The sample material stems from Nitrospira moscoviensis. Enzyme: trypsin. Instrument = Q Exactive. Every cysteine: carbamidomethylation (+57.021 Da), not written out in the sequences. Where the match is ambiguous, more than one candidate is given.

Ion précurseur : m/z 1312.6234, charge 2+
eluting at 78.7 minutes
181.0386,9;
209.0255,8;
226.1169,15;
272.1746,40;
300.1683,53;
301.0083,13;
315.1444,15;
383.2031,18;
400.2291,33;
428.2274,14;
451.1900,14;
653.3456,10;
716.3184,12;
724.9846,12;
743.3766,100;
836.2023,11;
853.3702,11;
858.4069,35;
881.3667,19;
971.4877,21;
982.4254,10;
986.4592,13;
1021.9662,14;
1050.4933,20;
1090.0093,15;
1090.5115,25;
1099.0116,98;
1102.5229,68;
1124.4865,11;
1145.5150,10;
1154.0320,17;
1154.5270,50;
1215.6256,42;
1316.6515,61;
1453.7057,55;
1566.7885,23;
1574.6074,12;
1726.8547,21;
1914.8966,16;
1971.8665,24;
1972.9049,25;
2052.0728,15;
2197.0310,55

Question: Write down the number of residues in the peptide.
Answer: Its length is 23 residues.

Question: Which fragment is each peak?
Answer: y3 +PQR = 400.2291, y6 +QTN = 743.3766, y7 +D = 858.4069, y8 +L = 971.4877, y9 +M = 1102.5229, y10 +I = 1215.6256, y11 +T = 1316.6515, y12 +H = 1453.7057, y13 +L = 1566.7885, y14 +C = 1726.8547, y16 +GM = 1914.8966, y17++ +G = 986.4592, y18++ +A = 1021.9662, y19++ +G = 1050.4933, y20 +P = 2197.0310, y20++ = 1099.0116, b2 +LW = 300.1683, b3 +Q = 428.2274, b6 +PGA = 653.3456, y3-NH3 = 383.2031, y20-H2O++ = 1090.0093, y20-NH3++ = 1090.5115, y21-H2O++ = 1154.0320, b11-NH3 = 1154.5270, a2 = 272.1746, internal QP = 226.1169, internal WQ = 315.1444

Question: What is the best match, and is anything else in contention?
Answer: LWQPGAGGMCLHTIMLDQTNPQR 99%

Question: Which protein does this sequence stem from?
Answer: Exo-alpha-sialidase (NITMOv2_0447, A0A0K2G7E8), residues 173 to 195.